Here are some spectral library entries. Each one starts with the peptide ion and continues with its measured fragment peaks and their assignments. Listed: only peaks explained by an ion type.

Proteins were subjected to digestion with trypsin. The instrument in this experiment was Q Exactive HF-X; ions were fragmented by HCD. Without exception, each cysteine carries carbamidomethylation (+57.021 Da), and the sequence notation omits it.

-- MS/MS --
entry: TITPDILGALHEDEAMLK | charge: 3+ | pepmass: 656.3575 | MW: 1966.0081
peak_mz,height,Annotation
104.055,2,immonium M
110.073,4,immonium H
129.104,5,y1-H2O
130.088,4,y1-NH3
143.120,4,internal LG-CO
147.115,9,y1
171.115,5,internal LG
187.147,100,a2
199.110,2,internal TP
213.090,12,internal PD
215.142,43,b2
260.200,7,y2
298.180,2,b3-H2O
314.139,8,internal TPD
316.191,11,b3
326.176,12,internal PDI
391.242,3,y3
399.229,5,internal DILG
427.225,7,internal ITPD
439.261,3,internal PDIL
462.280,3,y4
486.733,4,y8 2+
551.291,12,y15 3+
567.321,2,internal PDILGA
584.974,5,y16 3+
591.325,4,y5
607.307,6,y11 2+
650.355,4,precursor-H2O 3+
663.849,9,y12 2+
706.353,3,y6
720.391,7,y13 2+
777.905,7,y14 2+
826.436,22,y15 2+
835.396,6,y7
876.958,18,y16 2+
972.459,11,y8
1085.544,5,y9
1156.585,3,y10
1213.605,13,y11
1326.691,6,y12
Estimated confidence: strong

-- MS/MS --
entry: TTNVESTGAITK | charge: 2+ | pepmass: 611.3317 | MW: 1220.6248
peak_mz,height,Annotation
129.104,21,y1-H2O
130.088,33,y1-NH3
147.115,13,y1
175.109,41,a2
185.095,19,b2-H2O
186.126,37,internal NV-CO
203.106,43,b2
214.122,16,internal NV
216.101,10,internal TN
217.084,6,internal ES
242.152,10,internal GAI
248.164,25,y2
299.140,28,b3-H2O
317.150,36,b3
361.249,11,y3
388.225,14,a4
416.219,12,b4
489.311,11,y5
590.360,15,y6
677.392,53,y7
788.429,13,y8-H2O
806.438,100,y8
905.507,32,y9
1002.527,6,y10-NH3
1019.551,45,y10
Estimated confidence: very strong

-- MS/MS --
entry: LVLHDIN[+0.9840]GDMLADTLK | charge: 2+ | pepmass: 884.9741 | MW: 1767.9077
peak_mz,height,Annotation
110.073,53,immonium H
129.104,36,y1-H2O
130.088,21,y1-NH3
147.115,46,y1
185.168,28,a2
213.163,49,b2
260.201,21,y2
361.251,28,y3
366.182,47,internal LHD
435.315,24,a4
463.309,27,b4
547.321,16,y5
578.337,56,b5
691.428,34,b6
722.354,100,y13 2+
778.896,54,y14 2+
791.443,15,y7
806.453,16,b7
963.494,30,y9
978.502,16,b9
1078.524,79,y10
1109.545,16,b10
1191.609,41,y11
1306.639,63,y12
1443.697,17,y13
Estimated confidence: very strong